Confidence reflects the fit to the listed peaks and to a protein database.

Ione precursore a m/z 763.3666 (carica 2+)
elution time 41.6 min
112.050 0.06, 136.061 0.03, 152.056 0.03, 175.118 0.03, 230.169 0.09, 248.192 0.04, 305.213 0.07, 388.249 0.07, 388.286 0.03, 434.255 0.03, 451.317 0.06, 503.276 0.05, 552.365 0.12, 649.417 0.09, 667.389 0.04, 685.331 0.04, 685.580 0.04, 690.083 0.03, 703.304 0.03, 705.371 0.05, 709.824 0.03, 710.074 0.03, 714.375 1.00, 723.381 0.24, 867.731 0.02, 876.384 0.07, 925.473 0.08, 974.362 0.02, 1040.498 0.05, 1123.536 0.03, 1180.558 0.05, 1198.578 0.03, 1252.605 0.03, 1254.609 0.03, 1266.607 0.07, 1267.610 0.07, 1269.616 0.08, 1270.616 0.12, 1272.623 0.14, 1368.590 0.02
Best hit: (+304.21)-T(+79.97)DEEDTK(+304.21), confident, 99%
PTMs: a TMTpro tag on the N-terminus, phosphorylation on T1 and a TMTpro tag on K7 | Elemental formula: C48[13C]14H103N10[15N]4O27P | Theoretical neutral mass: 1524.7206 Da | Error: -1.3 ppm | Matched intensity: 48% | Bond coverage: 5 of 6 | Residues the ladder does not order: none
Identified fragments: 305.21 = cleaved tag, 451.32 = y1, 503.28 = b2-H3PO4, 552.37 = y2, 667.39 = y3, 714.38 = prec-H3PO4²⁺, 876.38 = b5-H3PO4, 925.47 = y5, 974.36 = b5, 1040.50 = y6

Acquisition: Protease for the digest: trypsin. Precursor fragmentation: HCD.